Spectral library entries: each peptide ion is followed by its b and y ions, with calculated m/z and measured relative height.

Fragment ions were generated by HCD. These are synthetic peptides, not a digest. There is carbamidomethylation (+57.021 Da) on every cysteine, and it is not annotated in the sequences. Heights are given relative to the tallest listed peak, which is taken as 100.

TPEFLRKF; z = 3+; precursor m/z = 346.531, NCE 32
166.086	36	y1
199.108	65	b2
282.187	3	y4²⁺
294.181	10	y2
355.721	14	y5²⁺
420.242	6	y6²⁺
450.282	13	y3
468.769	17	y7²⁺
563.366	49	y4
710.435	100	y5
839.477	82	y6

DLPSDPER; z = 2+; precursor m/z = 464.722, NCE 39
175.119	21	y1
229.118	2	b2
350.667	8	y6²⁺
401.214	100	y3
516.241	7	y4
603.273	28	y5
700.326	19	y6

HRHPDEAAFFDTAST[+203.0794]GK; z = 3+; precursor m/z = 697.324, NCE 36
147.113	55	y1
204.134	50	y2
294.167	66	b2
322.157	50	b5²⁺
386.678	41	b6²⁺
422.196	94	b7²⁺
431.226	49	b3
457.715	100	b8²⁺
531.249	38	b9²⁺
643.306	68	b5
662.297	56	b11²⁺
712.821	10	b12²⁺
748.339	25	b13²⁺
772.349	14	b6
791.855	14	b14²⁺
843.386	25	b7
914.423	49	b8
1061.491	31	b9
1323.587	41	b11

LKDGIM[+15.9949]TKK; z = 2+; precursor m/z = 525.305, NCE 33
147.113	19	y1
242.186	16	b2
275.208	6	y2
357.213	10	b3
376.255	5	y3
404.715	2	y7²⁺
414.235	4	b4
468.763	37	y8²⁺
523.291	7	y4
527.319	2	b5
636.375	2	y5
674.354	1	b6
693.396	26	y6
775.402	2	b7
808.423	100	y7
903.497	4	b8
936.518	10	y8

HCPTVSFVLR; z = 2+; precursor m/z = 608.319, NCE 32
175.119	6	y1
288.203	1	y2
298.097	58	b2
459.774	2	y8²⁺
539.789	6	y9²⁺
621.372	7	y5
720.440	3	y6
821.488	4	y7
918.541	100	y8
1078.571	15	y9

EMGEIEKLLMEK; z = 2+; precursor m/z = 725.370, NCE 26
147.113	48	y1
261.090	48	b2
276.155	33	y2
407.196	50	y3
447.154	33	b4
520.280	19	y4
595.328	100	y10²⁺
660.849	63	y11²⁺
761.459	24	y6
890.502	61	y7
1003.586	70	y8
1043.544	38	b9
1174.585	28	b10
1189.650	88	y10
1303.627	15	b11

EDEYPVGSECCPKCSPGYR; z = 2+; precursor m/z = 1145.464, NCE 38
175.119	18	y1
245.077	57	b2
338.182	2	y2
374.119	76	b3
395.204	3	y3
492.257	66	y4
579.289	48	y5
634.235	9	b5
642.768	9	y10²⁺
739.319	41	y6
750.805	8	y12²⁺
779.316	39	y13²⁺
828.850	15	y14²⁺
867.414	11	y7
877.376	53	y15²⁺
958.908	3	y16²⁺
964.467	100	y8
1124.498	28	y9
1284.528	29	y10
1413.571	9	y11
1500.603	12	y12
1557.624	33	y13
1656.693	7	y14
1753.745	11	y15

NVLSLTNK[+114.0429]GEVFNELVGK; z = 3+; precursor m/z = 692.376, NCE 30
147.113	6	y1
204.134	56	y2
214.119	100	b2
303.203	31	y3
327.203	28	b3
403.724	2	y7²⁺
414.235	7	b4
416.287	15	y4
453.258	2	y8²⁺
527.319	2	b5
545.329	10	y5
628.366	2	b6
659.372	26	y6
667.359	12	y11²⁺
724.381	21	y12²⁺
765.899	5	b13²⁺
774.904	29	y13²⁺
806.441	45	y7
830.420	2	b14²⁺
831.446	19	y14²⁺
874.963	38	y15²⁺
905.509	26	y8
931.505	56	y16²⁺
936.497	2	b16²⁺
1034.552	10	y9
1091.573	57	y10
1170.611	2	b10
1333.711	10	y11
1447.754	7	y12
1548.802	2	y13

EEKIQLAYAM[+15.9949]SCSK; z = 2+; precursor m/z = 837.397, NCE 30
147.113	9	y1
234.145	12	y2
259.092	9	b2
387.187	24	b3
394.175	12	y3
481.208	31	y4
500.271	72	b4
699.280	43	y6
708.355	39	y12²⁺
741.414	20	b6
772.876	8	y13²⁺
812.451	12	b7
862.343	68	y7
933.380	100	y8
975.515	8	b8
1046.464	64	y9
1174.523	83	y10
1287.607	36	y11

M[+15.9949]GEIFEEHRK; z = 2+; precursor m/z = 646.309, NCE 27
147.113	4	y1
205.064	45	b2
303.214	15	y2
334.107	79	b3
423.217	4	y6²⁺
440.273	34	y3
447.191	19	b4
479.759	15	y7²⁺
544.280	11	y8²⁺
569.315	28	y4
572.791	11	y9²⁺
573.256	25	b9²⁺
594.259	7	b5
698.358	45	y5
723.302	3	b6
845.426	100	y6
852.344	9	b7
958.510	57	y7
989.403	8	b8
1087.553	10	y8
1144.575	10	y9